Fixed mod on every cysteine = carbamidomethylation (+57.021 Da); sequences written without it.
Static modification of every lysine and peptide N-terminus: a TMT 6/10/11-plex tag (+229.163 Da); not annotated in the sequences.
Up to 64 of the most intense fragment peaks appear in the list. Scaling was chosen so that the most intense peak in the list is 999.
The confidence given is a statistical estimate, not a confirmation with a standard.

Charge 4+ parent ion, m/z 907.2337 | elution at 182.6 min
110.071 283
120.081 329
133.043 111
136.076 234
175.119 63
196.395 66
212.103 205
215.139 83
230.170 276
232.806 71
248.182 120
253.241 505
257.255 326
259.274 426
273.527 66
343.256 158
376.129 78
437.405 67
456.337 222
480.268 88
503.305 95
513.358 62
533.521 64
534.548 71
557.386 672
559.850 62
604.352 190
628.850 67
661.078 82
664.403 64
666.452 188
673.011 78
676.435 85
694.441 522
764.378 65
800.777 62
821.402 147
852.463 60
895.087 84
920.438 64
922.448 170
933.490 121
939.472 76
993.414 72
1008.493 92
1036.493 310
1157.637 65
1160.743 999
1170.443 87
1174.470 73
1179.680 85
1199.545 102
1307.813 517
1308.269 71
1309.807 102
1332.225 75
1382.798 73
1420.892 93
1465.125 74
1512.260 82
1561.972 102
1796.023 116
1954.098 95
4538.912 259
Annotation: 175.119 [y1 +R]; 480.268 [y4 +PHA]; 1160.743 [y8]; 1307.813 [y9 +F]; 1420.892 [y10 +L]; 1796.023 [y13 +CNT]; 503.305 [b3 +ATT]; 604.352 [b4 +T]; 764.378 [b5 +C]; 821.402 [b6 +G]; 922.448 [b7 +T]; 1036.493 [b8 +N]; 1199.545 [b9 +Y]; 1008.493 [a8]; 376.129 [internal-CNT]; 110.071 [H immonium]; 120.081 [F immonium]; 133.043 [C(cam) immonium]; 136.076 [Y immonium]; 230.170 [tag ion]
Plausible peptides: {"ATTTCGTNYFGTLNVCNTLFPLLKPHAR": 0.90}
Formula: C156[13C]8H259N41[15N]2O45S2
Monoisotopic mass: 3624.8951 Da
Mass error: +2.9 ppm
Bonds covered: 13 of 27
Source protein: Uncharacterized protein (AM593_06137, A0A3R5Q393)
Protein positions: 77-104
Taxon: Mytilus galloprovincialis

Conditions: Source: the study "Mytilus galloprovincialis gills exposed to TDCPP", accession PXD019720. Biological source: Mytilus galloprovincialis. Sample details: run type: fraction series; material: gills; mixed conditions: control, solvent control (acetone) and TDCPP 10 µg/L at 7 and 28 days; extract: high pH reversed-phase peptide fraction; fraction: fraction 8. For digestion, trypsin was used. Instrument | LTQ Orbitrap Elite.